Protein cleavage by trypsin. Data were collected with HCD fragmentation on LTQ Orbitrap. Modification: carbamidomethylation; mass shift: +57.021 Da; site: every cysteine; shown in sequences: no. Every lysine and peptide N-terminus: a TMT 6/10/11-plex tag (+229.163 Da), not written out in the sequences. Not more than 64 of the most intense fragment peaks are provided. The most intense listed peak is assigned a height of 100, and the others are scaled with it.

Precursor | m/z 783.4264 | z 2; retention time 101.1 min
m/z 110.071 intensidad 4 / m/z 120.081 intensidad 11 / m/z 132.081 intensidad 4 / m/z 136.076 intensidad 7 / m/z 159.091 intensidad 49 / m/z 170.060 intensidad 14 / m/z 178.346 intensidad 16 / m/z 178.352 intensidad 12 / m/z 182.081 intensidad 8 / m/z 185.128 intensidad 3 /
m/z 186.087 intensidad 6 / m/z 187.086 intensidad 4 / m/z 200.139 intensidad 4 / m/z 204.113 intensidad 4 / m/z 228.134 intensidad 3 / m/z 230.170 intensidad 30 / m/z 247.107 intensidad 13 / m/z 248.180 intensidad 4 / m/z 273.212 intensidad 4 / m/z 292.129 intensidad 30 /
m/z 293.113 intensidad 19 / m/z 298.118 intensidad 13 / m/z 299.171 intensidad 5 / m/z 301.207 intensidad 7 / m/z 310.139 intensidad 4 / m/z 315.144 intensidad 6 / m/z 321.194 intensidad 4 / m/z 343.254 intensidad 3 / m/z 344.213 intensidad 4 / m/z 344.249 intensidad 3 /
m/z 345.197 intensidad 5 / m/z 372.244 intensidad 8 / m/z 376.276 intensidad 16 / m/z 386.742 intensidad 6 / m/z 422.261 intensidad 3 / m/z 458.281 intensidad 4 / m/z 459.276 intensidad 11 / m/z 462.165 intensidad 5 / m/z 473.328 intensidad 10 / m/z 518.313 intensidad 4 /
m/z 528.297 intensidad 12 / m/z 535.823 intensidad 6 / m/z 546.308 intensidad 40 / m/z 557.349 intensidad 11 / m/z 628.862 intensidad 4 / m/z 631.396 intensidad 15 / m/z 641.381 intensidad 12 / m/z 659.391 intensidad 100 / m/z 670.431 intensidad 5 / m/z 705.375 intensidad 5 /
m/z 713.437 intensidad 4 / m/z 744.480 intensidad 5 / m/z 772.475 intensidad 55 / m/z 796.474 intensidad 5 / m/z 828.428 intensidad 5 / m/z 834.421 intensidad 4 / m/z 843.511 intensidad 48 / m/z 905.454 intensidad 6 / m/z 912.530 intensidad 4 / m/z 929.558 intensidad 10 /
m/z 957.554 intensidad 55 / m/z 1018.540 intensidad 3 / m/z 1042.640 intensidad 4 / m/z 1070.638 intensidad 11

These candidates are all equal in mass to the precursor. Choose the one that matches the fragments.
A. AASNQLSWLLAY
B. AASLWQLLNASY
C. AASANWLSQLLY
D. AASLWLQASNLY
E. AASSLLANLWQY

E, namely AASSLLANLWQY.

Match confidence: very strong
Interpreted peaks:
182.081 → y1
310.139 → y2
301.207 → b1
372.244 → b2
459.276 → b3
546.308 → b4
659.391 → b5
772.475 → b6
843.511 → b7
957.554 → b8
1070.638 → b9
292.129 → y2-H2O
293.113 → y2-NH3
528.297 → b4-H2O
641.381 → b5-H2O
273.212 → a1
344.249 → a2
518.313 → a4
631.396 → a5
744.480 → a6
929.558 → a8
1042.640 → a9
185.128 → internal LA
186.087 → internal AN
200.139 → internal NL-CO
228.134 → internal NL
299.171 → internal LAN
315.144 → internal WQ
136.076 → immonium Y
159.091 → immonium W
230.170 → cleaved tag